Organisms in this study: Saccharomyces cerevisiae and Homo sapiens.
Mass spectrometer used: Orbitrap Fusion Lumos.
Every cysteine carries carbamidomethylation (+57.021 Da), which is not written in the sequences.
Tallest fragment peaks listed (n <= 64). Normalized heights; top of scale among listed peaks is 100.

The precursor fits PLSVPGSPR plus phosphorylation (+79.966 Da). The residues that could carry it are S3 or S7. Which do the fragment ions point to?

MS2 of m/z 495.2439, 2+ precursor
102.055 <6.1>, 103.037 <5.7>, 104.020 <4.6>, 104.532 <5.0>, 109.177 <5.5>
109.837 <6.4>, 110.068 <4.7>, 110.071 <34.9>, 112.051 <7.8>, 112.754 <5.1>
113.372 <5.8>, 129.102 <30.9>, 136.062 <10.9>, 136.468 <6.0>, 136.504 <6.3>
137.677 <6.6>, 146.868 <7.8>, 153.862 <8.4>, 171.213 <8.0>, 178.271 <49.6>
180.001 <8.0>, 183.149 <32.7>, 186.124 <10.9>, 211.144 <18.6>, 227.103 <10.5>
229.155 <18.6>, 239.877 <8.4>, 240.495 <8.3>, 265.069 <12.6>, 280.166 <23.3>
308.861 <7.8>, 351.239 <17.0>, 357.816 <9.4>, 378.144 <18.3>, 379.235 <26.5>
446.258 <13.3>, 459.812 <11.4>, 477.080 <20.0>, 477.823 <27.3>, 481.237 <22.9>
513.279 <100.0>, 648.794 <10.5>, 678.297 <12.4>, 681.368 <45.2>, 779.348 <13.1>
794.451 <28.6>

Answer: S3 (PLS[+79.9663]VPGSPR). b3 at 378.144 and y5 at 513.279 can be explained by S3 but not by S7.

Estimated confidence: 0.99
What each peak is:
  513.279 y5
  779.348 y7
  211.144 b2
  378.144 b3
  681.368 y7-H3PO4
  794.451 y8-H3PO4
  280.166 b3-H3PO4
  379.235 b4-H3PO4
  183.149 a2
  446.258 precursor-H3PO4^2+